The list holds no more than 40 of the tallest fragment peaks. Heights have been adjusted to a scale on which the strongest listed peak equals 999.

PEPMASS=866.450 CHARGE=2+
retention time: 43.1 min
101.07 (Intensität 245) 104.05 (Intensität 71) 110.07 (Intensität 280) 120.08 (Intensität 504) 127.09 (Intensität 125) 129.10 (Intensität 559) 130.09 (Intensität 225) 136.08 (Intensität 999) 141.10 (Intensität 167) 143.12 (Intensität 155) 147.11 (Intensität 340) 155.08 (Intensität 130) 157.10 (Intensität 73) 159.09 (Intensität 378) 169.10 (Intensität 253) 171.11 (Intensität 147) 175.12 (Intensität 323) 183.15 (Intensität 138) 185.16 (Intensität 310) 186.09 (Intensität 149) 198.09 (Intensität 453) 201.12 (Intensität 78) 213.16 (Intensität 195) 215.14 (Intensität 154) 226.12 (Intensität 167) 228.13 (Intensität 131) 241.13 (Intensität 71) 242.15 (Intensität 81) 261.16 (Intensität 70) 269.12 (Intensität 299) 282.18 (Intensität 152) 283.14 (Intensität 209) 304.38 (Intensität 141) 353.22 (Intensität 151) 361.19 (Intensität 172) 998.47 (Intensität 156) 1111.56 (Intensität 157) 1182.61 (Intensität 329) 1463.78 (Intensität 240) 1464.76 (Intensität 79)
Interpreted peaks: 175.12 y1+, 361.19 y2+, 998.47 y8+, 1111.56 y9+, 1182.61 y10+, 1463.78 y13+, 198.09 b2+, 269.12 b3+, 241.13 a3+, 282.18 internal PAI, 353.22 internal APAI, 110.07 imm(H), 159.09 imm(W)
Best hit: (carb)-GPAPAIALNHSGLEWR, long shot, 25%

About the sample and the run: The material is from Prorocentrum donghaiense. The sample: material: cells (field phytoplankton); setting: coastal sea, dinoflagellate bloom area; extract: tryptic peptides, high-pH reversed-phase fraction. The proteins were cleaved with trypsin. For these measurements the instrument was Q Exactive HF and fragmentation was done by HCD.